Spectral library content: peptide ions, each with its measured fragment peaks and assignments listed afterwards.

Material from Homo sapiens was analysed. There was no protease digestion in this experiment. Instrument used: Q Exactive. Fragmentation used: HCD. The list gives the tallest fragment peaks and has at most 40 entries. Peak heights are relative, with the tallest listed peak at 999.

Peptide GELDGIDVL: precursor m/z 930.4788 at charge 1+
MZ=70.07|INT=102
MZ=72.08|INT=102 Imm-V
MZ=73.07|INT=692
MZ=75.04|INT=289
MZ=86.10|INT=366 Imm-L/I
MZ=87.04|INT=224
MZ=89.06|INT=568
MZ=103.04|INT=270
MZ=113.06|INT=129
MZ=120.08|INT=119
MZ=129.10|INT=81
MZ=131.07|INT=372
MZ=133.09|INT=511
MZ=147.10|INT=999
MZ=149.08|INT=221
MZ=177.11|INT=127
MZ=187.07|INT=163 b2
MZ=203.13|INT=131
MZ=221.14|INT=90
MZ=286.14|INT=252 internal LDG
MZ=300.15|INT=126 b3
MZ=385.21|INT=107 internal GIDV
MZ=397.17|INT=79 b4-H2O
MZ=401.17|INT=210 internal DGID
MZ=415.18|INT=152 b4
MZ=454.19|INT=100 b5-H2O
MZ=472.20|INT=195 b5
MZ=483.24|INT=76
MZ=500.23|INT=103
MZ=514.25|INT=165
MZ=539.28|INT=84
MZ=557.29|INT=250 a6
MZ=567.28|INT=90 b6-H2O
MZ=585.29|INT=193 b6
MZ=682.30|INT=98 b7-H2O
MZ=686.30|INT=133
MZ=700.31|INT=136 b7
MZ=771.39|INT=75 a8
MZ=781.37|INT=84 b8-H2O
MZ=799.38|INT=140 b8
Confidence: 0.99